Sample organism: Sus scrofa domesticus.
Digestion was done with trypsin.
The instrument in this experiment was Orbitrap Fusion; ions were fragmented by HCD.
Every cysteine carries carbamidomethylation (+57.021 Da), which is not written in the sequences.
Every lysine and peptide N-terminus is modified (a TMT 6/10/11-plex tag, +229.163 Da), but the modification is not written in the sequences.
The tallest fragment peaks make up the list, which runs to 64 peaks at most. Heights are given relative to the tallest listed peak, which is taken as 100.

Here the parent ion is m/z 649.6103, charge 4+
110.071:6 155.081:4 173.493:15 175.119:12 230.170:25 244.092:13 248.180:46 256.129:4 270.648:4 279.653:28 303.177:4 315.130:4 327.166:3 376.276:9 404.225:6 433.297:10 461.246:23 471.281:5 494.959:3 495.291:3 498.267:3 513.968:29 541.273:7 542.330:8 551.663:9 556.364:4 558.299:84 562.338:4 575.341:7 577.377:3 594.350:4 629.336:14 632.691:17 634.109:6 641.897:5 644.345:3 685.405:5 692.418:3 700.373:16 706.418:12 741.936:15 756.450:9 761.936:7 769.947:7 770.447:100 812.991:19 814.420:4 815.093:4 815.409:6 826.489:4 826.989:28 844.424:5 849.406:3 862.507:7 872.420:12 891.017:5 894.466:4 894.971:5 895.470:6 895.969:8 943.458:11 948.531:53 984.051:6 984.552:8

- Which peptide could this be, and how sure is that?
  KALRPEEEAGIAGDAAPGTAGR (confidence 0.99)

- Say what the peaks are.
  y1+ at 175.119, y3+ at 303.177, y4+ at 404.225, y5+ at 461.246, y6+ at 558.299, y6++ at 279.653, y7+ at 629.336, y8+ at 700.373, y10+ at 872.420, y11+ at 943.458, b6++ at 577.377, b7++ at 641.897, b8++ at 706.418, b8+++ at 471.281, b9++ at 741.936, b9+++ at 494.959, b10++ at 770.447, b10+++ at 513.968, b11++ at 826.989, b11+++ at 551.663, b12++ at 862.507, b12+++ at 575.341, b13++ at 891.017, b13+++ at 594.350, b14++ at 948.531, b14+++ at 632.691, b15++ at 984.051, y6-NH3+ at 541.273, y6-H2O++ at 270.648, b10-NH3++ at 761.936, PG internal at 155.081, AGD internal at 244.092, PGT internal at 256.129, AGDA internal at 315.130, APGT internal at 327.166, intact tag at 230.170, b9+++ M+1 at 495.291, b15++ M+1 at 984.552